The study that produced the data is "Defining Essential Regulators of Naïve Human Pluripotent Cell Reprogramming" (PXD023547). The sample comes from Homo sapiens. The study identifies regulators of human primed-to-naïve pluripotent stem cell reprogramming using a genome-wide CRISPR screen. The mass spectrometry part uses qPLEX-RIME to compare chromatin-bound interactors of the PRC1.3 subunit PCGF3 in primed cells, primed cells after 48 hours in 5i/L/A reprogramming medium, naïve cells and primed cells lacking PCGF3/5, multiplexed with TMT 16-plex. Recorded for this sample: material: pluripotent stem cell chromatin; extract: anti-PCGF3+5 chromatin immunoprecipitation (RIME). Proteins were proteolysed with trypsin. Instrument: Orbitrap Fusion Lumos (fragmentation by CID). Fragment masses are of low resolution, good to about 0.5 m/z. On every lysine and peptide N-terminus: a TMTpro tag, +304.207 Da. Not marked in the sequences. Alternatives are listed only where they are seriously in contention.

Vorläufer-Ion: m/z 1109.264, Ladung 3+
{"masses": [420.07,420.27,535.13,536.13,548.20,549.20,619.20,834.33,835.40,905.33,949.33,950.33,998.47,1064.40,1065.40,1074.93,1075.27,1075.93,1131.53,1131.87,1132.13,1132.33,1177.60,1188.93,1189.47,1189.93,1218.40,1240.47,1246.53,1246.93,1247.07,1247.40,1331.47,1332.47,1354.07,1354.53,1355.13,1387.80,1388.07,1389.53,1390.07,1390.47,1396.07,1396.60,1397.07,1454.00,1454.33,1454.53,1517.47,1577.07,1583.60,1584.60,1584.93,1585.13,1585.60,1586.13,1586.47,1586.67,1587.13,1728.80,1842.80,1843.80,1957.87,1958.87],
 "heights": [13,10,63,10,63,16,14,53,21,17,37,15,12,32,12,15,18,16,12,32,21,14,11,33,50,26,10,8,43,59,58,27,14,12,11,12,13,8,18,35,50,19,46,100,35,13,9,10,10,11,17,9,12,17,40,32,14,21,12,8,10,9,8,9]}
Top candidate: DDPSQSANVLGEAQKLN[Deamidated]DSQAPK (fairly confident) or DDPSQSANVLGEAQKLNDSQ[Deamidated]APK (doubtful)
Localization is not certain.
Bond coverage: 12 of 22 | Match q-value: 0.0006 | Protein's organism: Staphylococcus aureus
Peak annotations for the first candidate:
420.07  b1
535.13  b2
536.13  b2 M+1
548.20  y2
549.20  y2 M+1
619.20  y3
834.33  y5
835.40  y5 M+1
905.33  y11^2+
949.33  y6
950.33  y6 M+1
998.47  y13^2+
1064.40  y7
1065.40  y7 M+1
1075.27  b15^2+
1131.87  b16^2+
1177.60  y8
1189.47  b17^2+
1218.40  b9
1240.47  y18^2+
1246.93  b18^2+
1331.47  b10
1332.47  b10 M+1
1354.53  b20^2+
1390.07  b21^2+
1396.60  y21^2+
1454.00  y22^2+
1517.47  b12